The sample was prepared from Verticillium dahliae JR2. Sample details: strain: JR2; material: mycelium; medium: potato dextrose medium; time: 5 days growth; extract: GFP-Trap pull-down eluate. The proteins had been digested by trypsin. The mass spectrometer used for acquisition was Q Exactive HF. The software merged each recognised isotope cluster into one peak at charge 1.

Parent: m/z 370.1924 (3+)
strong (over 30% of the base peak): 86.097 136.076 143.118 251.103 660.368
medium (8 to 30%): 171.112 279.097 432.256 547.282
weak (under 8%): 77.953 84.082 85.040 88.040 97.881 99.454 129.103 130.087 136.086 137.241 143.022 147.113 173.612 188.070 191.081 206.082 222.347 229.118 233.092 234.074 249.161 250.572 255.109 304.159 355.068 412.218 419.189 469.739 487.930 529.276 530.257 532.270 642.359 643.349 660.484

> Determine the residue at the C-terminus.
The residue is lysine (K).

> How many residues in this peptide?
It contains 9 residues.

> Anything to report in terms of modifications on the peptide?
None.

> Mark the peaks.
143.12 a2
251.10 internal DY-CO
86.10 immonium L/I
660.37 y5
136.08 immonium Y
547.28 y4
171.11 b2
432.26 y3
279.10 internal DY
84.08 immonium K-NH3
129.10 y1-H2O
147.11 y1
642.36 y5-H2O
530.26 y4-NH3
130.09 y1-NH3
529.28 y4-H2O
88.04 immonium D
229.12 internal LD
412.22 y6 2+

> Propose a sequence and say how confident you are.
{"GLDYIDREK": 0.99}

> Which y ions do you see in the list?
y1, y3, y4, y5 and y6.

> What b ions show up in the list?
b2.